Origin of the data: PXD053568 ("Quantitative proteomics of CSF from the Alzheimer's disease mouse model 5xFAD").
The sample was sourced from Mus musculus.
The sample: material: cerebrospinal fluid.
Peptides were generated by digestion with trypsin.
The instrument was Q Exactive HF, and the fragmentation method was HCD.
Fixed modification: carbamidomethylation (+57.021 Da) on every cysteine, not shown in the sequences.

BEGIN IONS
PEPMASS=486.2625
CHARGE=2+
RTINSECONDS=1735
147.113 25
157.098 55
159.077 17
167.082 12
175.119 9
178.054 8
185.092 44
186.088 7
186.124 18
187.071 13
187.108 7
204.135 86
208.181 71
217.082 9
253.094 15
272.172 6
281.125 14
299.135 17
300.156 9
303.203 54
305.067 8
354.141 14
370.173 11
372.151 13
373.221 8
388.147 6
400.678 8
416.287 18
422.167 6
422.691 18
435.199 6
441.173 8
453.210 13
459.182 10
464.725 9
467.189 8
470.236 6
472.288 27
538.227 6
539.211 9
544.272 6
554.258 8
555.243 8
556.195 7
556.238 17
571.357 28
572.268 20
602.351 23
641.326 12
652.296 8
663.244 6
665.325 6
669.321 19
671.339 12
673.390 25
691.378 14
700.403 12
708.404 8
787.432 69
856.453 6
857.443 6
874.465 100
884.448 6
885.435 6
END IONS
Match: PSNADALVGK - very strong
Formula: C41H70N12O15
Calculated monoisotopic mass: 970.5084 Da
Precursor error: +2.1 ppm
Explained intensity: 64%
Bond coverage: 8 of 9
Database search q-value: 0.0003
Protein match: Complement C3 (C3, P01027)
Position in protein: 314-323
Residues whose order the peaks leave open: D5-A6
Fragment annotation:
y9+	874.465
y2+	204.135
y8+	787.432
a2+	157.098
y3+	303.203
b2+	185.092
y1+	147.113
y7+	673.390
y6+	602.351
b7+	669.321
y4+	416.287
y2-H2O+	186.124
b3+	299.135
b6+	556.238
int. AD-CO	159.077
b3-H2O+	281.125
int. NADA	372.151
int. AD	187.071
b2-H2O+	167.082
a7+	641.326
b4+	370.173
b6-NH3+	539.211
int. DAL	300.156
b5-H2O+	467.189
b7-NH3+	652.296
int. NA	186.088
y2-NH3+	187.108
b6-H2O+	538.227
y9-NH3+	857.443
int. SNAD	388.147
y9-H2O+	856.453